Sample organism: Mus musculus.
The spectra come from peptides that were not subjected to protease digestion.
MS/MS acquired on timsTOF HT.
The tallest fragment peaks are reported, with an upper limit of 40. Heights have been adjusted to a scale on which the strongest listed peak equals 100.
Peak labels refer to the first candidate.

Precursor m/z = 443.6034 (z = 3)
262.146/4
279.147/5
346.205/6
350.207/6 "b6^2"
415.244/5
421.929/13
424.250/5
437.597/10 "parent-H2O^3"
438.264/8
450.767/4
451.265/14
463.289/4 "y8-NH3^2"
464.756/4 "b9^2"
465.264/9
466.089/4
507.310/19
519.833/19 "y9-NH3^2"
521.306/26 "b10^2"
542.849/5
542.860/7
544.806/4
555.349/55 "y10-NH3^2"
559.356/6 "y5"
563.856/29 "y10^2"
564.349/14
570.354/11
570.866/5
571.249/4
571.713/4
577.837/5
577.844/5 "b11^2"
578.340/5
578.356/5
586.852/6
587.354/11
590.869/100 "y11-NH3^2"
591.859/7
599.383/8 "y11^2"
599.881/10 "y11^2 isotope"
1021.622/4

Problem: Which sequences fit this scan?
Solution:
- MAAIRRASAILR - confident, 99%

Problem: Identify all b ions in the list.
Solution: b6, b9, b10 and b11.